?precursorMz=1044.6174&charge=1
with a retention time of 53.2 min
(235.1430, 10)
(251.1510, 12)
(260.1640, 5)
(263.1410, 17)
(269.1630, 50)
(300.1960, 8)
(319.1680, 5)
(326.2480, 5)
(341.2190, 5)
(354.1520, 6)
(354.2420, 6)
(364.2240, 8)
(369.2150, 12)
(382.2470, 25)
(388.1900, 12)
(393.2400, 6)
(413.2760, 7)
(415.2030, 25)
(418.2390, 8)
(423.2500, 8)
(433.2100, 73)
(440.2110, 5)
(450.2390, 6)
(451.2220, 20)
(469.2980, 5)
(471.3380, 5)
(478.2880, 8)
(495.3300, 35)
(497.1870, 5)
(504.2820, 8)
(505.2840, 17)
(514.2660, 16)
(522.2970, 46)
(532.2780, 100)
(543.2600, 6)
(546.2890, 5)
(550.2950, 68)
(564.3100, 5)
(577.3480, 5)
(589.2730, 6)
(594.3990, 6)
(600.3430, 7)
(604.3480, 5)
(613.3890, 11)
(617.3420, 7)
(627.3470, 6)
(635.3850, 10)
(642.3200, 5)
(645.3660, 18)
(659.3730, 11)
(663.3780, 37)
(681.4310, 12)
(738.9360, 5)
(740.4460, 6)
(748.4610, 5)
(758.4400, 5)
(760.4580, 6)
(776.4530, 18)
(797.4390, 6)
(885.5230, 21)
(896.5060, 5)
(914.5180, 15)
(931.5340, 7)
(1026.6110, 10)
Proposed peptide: YVTSVILHI, secure, 99%
Modifications: none
Elemental formula: C50H81N11O13
Precursor error: +8.2 ppm
Intensity explained: 64%
Bond coverage: 6 of 8
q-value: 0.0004
Order taken from the database: Y1-V2, H8-I9
Ion assignments: 235.1430 a(2)+ | 251.1510 y(2)-H2O+ | 263.1410 b(2)+ | 269.1630 y(2)+ | 300.1960 internal SVI | 326.2480 internal VIL | 382.2470 y(3)+ | 413.2760 internal SVIL | 433.2100 b(4)-H2O+ | 451.2220 b(4)+ | 495.3300 y(4)+ | 522.2970 a(5)+ | 532.2780 b(5)-H2O+ | 550.2950 b(5)+ | 594.3990 y(5)+ | 635.3850 a(6)+ | 645.3660 b(6)-H2O+ | 663.3780 b(6)+ | 681.4310 y(6)+ | 748.4610 a(7)+ | 758.4400 b(7)-H2O+ | 776.4530 b(7)+ | 1026.6110 prec-H2O+

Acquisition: Sample source (organism): Homo sapiens. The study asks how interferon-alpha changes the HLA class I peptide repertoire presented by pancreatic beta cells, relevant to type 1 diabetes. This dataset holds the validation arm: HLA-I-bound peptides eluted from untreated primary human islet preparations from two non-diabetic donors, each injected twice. Sample details: material: pancreatic islets; clinical group: non-diabetic donor; treatment: none (untreated); extract: HLA class I-bound peptides (W6/32 immunoprecipitation). No protease digestion was performed before the peptides were measured. MS/MS acquired on timsTOF SCP.